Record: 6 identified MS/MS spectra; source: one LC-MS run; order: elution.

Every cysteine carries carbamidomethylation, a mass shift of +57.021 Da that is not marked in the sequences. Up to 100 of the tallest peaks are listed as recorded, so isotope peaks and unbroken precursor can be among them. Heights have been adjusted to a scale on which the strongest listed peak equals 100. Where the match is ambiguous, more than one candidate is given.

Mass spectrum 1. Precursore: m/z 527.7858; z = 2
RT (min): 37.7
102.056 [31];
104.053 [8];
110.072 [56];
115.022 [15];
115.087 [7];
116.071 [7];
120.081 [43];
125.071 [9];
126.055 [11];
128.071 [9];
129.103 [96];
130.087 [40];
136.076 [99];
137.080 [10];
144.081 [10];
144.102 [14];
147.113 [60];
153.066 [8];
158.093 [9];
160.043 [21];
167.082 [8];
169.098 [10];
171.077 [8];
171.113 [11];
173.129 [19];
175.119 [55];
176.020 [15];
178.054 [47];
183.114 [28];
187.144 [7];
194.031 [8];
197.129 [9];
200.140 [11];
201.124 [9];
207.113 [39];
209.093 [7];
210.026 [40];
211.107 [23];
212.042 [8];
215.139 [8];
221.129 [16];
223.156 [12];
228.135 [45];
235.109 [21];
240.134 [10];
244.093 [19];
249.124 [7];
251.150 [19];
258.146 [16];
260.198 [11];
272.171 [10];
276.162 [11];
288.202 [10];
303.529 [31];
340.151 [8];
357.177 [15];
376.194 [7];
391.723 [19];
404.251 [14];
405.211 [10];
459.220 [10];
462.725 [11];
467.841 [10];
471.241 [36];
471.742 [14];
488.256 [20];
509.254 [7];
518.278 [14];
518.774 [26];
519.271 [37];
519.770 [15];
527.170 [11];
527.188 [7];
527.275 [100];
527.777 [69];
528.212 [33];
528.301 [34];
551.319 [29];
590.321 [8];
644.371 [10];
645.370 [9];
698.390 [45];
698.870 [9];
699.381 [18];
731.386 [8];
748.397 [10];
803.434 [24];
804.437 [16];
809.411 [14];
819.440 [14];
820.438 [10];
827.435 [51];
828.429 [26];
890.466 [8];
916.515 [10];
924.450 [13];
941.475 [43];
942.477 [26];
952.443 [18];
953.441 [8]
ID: LNEFFKEK 0.99
Protein match: Putative aldouronate transport system substrate-binding protein (DFP98_115177, A0A3D9JN80)
Location: 85-92
Residues the ladder does not order: K6-E7
Labelled peaks:
| m/z | ion |
|---|---|
| 102.056 | imm(E) |
| 120.081 | imm(F) |
| 129.103 | y1-H2O |
| 130.087 | y1-NH3 |
| 147.113 | y1 |
| 200.140 | a2 |
| 211.107 | b2-NH3 |
| 228.135 | b2 |
| 258.146 | y2-H2O |
| 276.162 | y4^2 |
| 340.151 | b3-NH3 |
| 357.177 | b3 |
| 404.251 | y3 |
| 405.211 | y6-H2O^2 |
| 462.725 | y7-NH3^2 |
| 471.241 | y7^2 |
| 471.742 | y7^2 iso1 |
| 518.774 | precursor-H2O^2 |
| 519.271 | precursor-NH3^2 |
| 519.770 | precursor-NH3^2 iso1 |
| 551.319 | y4 |
| 698.390 | y5 |
| 827.435 | y6 |
| 924.450 | y7-NH3 |
| 941.475 | y7 |
| 942.477 | y7 iso1 |

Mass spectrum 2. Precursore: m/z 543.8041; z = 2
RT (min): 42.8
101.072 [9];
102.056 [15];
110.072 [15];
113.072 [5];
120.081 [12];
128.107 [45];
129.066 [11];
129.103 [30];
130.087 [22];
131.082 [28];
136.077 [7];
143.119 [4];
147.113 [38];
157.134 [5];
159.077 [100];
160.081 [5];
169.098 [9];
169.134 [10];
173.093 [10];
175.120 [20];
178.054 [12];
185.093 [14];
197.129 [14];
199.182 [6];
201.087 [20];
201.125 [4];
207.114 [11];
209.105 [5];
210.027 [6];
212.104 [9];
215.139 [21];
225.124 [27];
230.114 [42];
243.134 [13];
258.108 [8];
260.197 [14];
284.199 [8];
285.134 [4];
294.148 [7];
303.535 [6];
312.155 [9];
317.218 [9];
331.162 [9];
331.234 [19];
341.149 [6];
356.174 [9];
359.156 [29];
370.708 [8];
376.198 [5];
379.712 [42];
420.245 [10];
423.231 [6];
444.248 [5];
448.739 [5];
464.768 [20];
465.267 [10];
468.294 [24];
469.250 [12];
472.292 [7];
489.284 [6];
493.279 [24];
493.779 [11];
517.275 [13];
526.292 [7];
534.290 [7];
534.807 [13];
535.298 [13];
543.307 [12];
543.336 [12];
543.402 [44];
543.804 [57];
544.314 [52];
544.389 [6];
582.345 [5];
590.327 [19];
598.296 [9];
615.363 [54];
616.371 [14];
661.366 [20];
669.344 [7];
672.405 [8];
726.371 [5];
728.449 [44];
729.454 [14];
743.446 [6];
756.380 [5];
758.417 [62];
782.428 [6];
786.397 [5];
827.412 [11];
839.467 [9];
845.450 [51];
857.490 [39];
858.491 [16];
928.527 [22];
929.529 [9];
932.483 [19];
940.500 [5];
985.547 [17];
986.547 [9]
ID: AGTEIFHALK 0.99
Protein match: Enolase (eno, A0A3D9I6S3)
Location: 181-190
Residues the ladder does not order: A1-G2
Labelled peaks:
| m/z | ion |
|---|---|
| 101.072 | a2 |
| 102.056 | imm(E) |
| 110.072 | imm(H) |
| 120.081 | imm(F) |
| 129.066 | b2 |
| 129.103 | y1-H2O |
| 130.087 | y1-NH3 |
| 147.113 | y1 |
| 212.104 | b3-H2O |
| 230.114 | b3 |
| 260.197 | y2 |
| 331.162 | a4 |
| 331.234 | y3 |
| 341.149 | b4-H2O |
| 356.174 | internal FHA |
| 359.156 | b4 |
| 420.245 | y7-H2O^2 |
| 468.294 | y4 |
| 534.807 | precursor-H2O^2 |
| 535.298 | precursor-NH3^2 |
| 543.804 | precursor^2 |
| 615.363 | y5 |
| 616.371 | y5 iso1 |
| 728.449 | y6 |
| 729.454 | y6 iso1 |
| 756.380 | b7 |
| 827.412 | b8 |
| 839.467 | y7-H2O |
| 857.490 | y7 |
| 858.491 | y7 iso1 |
| 940.500 | b9 |

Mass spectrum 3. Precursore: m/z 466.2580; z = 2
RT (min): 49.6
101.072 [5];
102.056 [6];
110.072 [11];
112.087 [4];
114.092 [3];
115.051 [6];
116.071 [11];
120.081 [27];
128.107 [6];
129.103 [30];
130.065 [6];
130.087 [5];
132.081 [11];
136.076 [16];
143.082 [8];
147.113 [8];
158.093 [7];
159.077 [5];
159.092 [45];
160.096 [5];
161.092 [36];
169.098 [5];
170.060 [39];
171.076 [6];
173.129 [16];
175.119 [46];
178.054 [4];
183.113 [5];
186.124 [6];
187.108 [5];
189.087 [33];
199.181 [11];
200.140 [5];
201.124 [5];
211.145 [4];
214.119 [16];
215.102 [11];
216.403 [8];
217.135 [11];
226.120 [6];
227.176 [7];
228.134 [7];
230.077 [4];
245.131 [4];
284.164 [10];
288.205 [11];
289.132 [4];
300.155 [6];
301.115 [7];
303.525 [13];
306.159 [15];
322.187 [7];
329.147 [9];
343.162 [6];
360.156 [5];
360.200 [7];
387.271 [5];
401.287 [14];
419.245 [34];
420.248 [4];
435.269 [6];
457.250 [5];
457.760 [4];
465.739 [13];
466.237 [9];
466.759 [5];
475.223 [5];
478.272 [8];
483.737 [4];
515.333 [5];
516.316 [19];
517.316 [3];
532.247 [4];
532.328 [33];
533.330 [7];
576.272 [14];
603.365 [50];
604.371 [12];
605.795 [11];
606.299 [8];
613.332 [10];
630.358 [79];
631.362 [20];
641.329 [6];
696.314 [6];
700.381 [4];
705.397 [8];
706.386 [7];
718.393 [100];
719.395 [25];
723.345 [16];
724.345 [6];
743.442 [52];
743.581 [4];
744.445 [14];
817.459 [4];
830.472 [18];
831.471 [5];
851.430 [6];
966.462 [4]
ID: GGVDALLMR 0.99
Residues the ladder does not order: none
Labelled peaks:
| m/z | ion |
|---|---|
| 112.087 | imm(R-NH3) |
| 115.051 | b2 |
| 158.093 | y1-NH3 |
| 175.119 | y1 |
| 186.124 | a3 |
| 214.119 | b3 |
| 289.132 | y2-NH3 |
| 300.155 | internal DAL |
| 306.159 | y2 |
| 329.147 | b4 |
| 343.162 | internal GVDA |
| 419.245 | y3 |
| 420.248 | y3 iso1 |
| 457.250 | precursor-H2O^2 |
| 532.328 | y4 |
| 533.330 | y4 iso1 |
| 603.365 | y5 |
| 604.371 | y5 iso1 |
| 700.381 | y6-H2O |
| 718.393 | y6 |
| 719.395 | y6 iso1 |
| 817.459 | y7 |

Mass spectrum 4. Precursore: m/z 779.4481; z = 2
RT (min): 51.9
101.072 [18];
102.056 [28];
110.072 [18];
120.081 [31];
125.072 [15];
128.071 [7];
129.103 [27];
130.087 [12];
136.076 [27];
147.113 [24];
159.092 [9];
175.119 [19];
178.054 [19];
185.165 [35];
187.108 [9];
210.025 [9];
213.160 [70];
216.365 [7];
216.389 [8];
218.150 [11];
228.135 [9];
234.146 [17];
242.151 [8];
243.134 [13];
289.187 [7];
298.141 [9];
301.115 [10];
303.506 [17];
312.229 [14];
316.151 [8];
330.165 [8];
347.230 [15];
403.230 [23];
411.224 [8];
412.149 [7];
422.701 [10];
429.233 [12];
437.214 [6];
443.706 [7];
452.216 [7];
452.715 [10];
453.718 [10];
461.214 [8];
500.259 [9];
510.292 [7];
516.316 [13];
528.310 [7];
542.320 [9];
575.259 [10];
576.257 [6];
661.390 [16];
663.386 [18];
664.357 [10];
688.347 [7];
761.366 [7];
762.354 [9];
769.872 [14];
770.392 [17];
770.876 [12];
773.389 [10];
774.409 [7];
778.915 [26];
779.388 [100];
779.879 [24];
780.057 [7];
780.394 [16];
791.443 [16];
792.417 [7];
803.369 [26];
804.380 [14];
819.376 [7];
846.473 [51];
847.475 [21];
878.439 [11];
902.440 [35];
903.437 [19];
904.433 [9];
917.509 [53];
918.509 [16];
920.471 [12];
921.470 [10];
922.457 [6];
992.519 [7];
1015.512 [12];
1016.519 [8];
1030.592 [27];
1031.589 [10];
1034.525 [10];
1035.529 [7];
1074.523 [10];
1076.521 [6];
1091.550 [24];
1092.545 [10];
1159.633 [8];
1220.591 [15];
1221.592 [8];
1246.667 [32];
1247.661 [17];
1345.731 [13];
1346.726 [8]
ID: VLVSELAGQSNILSK 0.99
Residues the ladder does not order: V1-L2, G8-Q9, S10-I12
Labelled peaks:
| m/z | ion |
|---|---|
| 101.072 | imm(Q) |
| 102.056 | imm(E) |
| 129.103 | y1-H2O |
| 130.087 | y1-NH3 |
| 147.113 | y1 |
| 185.165 | a2 |
| 213.160 | b2 |
| 234.146 | y2 |
| 242.151 | internal LAG |
| 298.141 | internal VSE-H2O |
| 312.229 | b3 |
| 316.151 | internal VSE |
| 330.165 | internal SEL |
| 347.230 | y3 |
| 429.233 | internal LVSE |
| 510.292 | b5-H2O |
| 528.310 | b5 |
| 661.390 | y6 |
| 846.473 | y8 |
| 847.475 | y8 iso1 |
| 917.509 | y9 |
| 918.509 | y9 iso1 |
| 1030.592 | y10 |
| 1031.589 | y10 iso1 |
| 1159.633 | y11 |
| 1246.667 | y12 |
| 1247.661 | y12 iso1 |
| 1345.731 | y13 |
| 1346.726 | y13 iso1 |

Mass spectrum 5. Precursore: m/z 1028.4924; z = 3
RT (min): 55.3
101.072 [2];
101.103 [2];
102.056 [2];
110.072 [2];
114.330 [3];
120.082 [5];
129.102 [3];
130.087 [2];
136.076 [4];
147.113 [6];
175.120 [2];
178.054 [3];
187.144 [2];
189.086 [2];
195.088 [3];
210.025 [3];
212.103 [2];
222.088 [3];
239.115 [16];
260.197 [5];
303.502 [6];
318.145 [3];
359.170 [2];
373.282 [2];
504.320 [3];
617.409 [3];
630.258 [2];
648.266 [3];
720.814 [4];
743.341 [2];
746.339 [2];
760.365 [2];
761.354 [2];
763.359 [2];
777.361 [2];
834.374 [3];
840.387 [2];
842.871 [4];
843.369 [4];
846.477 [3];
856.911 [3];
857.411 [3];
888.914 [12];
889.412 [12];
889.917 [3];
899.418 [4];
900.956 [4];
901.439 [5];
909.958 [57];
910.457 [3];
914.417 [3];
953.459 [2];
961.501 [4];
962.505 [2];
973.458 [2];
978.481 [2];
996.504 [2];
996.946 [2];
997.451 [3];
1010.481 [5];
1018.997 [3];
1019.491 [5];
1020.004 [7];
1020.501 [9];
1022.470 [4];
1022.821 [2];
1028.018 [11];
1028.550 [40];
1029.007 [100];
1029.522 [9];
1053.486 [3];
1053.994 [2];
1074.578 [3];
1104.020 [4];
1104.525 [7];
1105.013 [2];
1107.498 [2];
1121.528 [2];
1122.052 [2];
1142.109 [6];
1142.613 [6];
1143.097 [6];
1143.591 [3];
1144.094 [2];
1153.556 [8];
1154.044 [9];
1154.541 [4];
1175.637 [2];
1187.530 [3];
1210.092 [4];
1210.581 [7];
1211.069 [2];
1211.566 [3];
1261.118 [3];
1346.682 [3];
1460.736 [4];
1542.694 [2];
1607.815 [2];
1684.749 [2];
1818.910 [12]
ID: STFNNTIVTITDPHGNAISWASSGNM(ox)GFK 0.99
Protein match: Small ribosomal subunit protein uS11 (rpsK, A0ABT6T9C1)
Location: 28-56
Residues the ladder does not order: S1-T2, F3-T6, T11-D12, A17-I18, S19-W20, A21-F28
Labelled peaks:
| m/z | ion |
|---|---|
| 110.072 | imm(H) |
| 120.082 | imm(F) |
| 129.102 | y1-H2O |
| 130.087 | y1-NH3 |
| 147.113 | y1 |
| 189.086 | b2 |
| 318.145 | b3-H2O |
| 648.266 | b6-NH3 |
| 743.341 | y14^2 |
| 760.365 | b7-H2O |
| 761.354 | b7-NH3 |
| 840.387 | y16^2 |
| 856.911 | b16^2 |
| 857.411 | b16^2 iso1 |
| 888.914 | y17^2 |
| 889.412 | y17^2 iso1 |
| 889.917 | y17^2 iso2 |
| 914.417 | y9 |
| 978.481 | b9 |
| 996.946 | y19^2 |
| 997.451 | y19^2 iso1 |
| 1022.470 | precursor-H2O^3 |
| 1022.821 | precursor-NH3^3 |
| 1053.486 | y20^2 |
| 1053.994 | y20^2 iso1 |
| 1104.020 | y21^2 |
| 1104.525 | y21^2 iso1 |
| 1153.556 | y22^2 |
| 1187.530 | y11 |
| 1210.092 | y23^2 |
| 1542.694 | y15 |

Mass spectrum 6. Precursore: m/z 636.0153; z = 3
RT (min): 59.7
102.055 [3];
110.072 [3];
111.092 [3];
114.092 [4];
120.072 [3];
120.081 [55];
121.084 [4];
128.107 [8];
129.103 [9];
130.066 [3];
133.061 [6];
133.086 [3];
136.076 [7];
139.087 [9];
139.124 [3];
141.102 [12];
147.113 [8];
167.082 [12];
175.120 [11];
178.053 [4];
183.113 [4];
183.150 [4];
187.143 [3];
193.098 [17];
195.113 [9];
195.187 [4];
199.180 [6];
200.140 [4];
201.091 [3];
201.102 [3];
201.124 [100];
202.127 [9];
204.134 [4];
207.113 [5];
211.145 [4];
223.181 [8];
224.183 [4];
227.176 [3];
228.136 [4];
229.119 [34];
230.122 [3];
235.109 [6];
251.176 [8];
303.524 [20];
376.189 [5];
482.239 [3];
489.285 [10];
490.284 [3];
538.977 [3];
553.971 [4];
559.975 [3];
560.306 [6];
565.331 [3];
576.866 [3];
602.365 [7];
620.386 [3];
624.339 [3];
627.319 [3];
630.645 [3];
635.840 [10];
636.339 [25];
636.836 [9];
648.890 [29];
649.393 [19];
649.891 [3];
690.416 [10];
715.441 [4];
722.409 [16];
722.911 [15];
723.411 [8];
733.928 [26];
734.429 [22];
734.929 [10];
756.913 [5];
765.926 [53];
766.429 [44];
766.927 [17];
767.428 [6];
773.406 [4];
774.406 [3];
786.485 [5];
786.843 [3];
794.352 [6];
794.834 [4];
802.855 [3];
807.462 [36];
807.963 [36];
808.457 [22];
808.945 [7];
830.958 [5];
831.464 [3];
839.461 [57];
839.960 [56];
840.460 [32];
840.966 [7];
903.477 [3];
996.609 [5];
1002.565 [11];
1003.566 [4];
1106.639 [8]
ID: DIFSM(ox)GSRPIALLNSLR 0.99
Protein match: Phosphoribosylformylglycinamidine synthase subunit PurL (purL, A0ABT6TN92)
Location: 125-141
Residues the ladder does not order: D1-I2, P9-I10, N14-L16
Labelled peaks:
| m/z | ion |
|---|---|
| 120.081 | imm(F) |
| 121.084 | imm(F) iso1 |
| 175.120 | y1 |
| 183.150 | internal PI-CO |
| 199.180 | internal LL-CO |
| 200.140 | internal LN-CO |
| 201.124 | a2 |
| 202.127 | a2 iso1 |
| 207.113 | internal FS-CO |
| 211.145 | internal PI |
| 227.176 | internal LL |
| 228.136 | internal LN |
| 229.119 | b2 |
| 230.122 | b2 iso1 |
| 235.109 | internal FS |
| 376.189 | b3 |
| 489.285 | y4 |
| 490.284 | y4 iso1 |
| 559.975 | y15^3 |
| 560.306 | y15^3 iso1 |
| 576.866 | y10^2 |
| 602.365 | y5 |
| 620.386 | y11^2 |
| 648.890 | y12^2 |
| 649.393 | y12^2 iso1 |
| 649.891 | y12^2 iso2 |
| 690.416 | y13-CH4SO^2 |
| 715.441 | y6 |
| 722.409 | y13^2 |
| 722.911 | y13^2 iso1 |
| 723.411 | y13^2 iso2 |
| 733.928 | y14-CH4SO^2 |
| 734.429 | y14-CH4SO^2 iso1 |
| 734.929 | y14-CH4SO^2 iso2 |
| 756.913 | y14-H2O^2 |
| 765.926 | y14^2 |
| 766.429 | y14^2 iso1 |
| 766.927 | y14^2 iso2 |
| 767.428 | y14^2 iso3 |
| 786.485 | y7 |
| 807.462 | y15-CH4SO^2 |
| 807.963 | y15-CH4SO^2 iso1 |
| 830.958 | y15-NH3^2 |
| 831.464 | y15-NH3^2 iso1 |
| 839.461 | y15^2 |
| 839.960 | y15^2 iso1 |
| 840.460 | y15^2 iso2 |
| 840.966 | y15^2 iso3 |
| 996.609 | y9 |

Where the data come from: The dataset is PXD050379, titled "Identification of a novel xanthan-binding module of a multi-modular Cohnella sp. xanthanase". The sample derives from Cohnella sp. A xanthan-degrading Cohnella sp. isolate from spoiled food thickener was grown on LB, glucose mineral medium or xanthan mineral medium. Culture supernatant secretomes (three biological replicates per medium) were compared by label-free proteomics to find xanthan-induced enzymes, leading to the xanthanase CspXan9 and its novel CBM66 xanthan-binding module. Conditions of this sample: strain: 56 VKM B-36720; genome: JAZDQE000000000; material: culture supernatant (secretome); extract: in-gel tryptic digest. Digested with trypsin. Acquisition details: instrument Q Exactive HF, fragmentation HCD.